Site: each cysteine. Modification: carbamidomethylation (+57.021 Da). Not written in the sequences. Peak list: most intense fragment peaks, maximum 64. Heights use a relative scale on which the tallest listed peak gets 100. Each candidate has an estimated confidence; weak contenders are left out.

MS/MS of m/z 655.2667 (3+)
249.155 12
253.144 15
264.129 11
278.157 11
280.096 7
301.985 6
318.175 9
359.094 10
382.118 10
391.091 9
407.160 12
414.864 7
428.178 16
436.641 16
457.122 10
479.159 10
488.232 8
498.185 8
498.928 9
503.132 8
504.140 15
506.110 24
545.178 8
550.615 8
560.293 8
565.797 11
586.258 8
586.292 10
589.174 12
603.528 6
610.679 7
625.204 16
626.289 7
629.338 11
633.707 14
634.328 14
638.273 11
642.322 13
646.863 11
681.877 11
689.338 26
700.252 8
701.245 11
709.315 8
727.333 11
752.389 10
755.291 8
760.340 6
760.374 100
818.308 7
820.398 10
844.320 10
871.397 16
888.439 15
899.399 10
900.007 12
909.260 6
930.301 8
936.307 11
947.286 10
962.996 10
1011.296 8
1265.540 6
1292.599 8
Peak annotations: 560.293: y4, 689.338: y5 +E, 760.374: y6 +A, 888.439: y7 +Q, 1265.540: y10 +DDF, 844.320: y13^2 +M(ox)DC, 871.397: y7-NH3, 391.091: internal-DCD
Call: LYM(ox)DCDDFQAETFHR, high, 90%
Monoisotopic mass: 1962.7876 Da
Bonds covered: 6 of 14
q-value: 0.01
Neutral mass: 1962.778 Da
Order taken from the database: L1-Y2, M3-C5, D6-F8, T12-R15

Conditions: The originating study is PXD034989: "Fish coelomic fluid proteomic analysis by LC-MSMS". Proteolysis: trypsin. These spectra were measured on timsTOF Pro.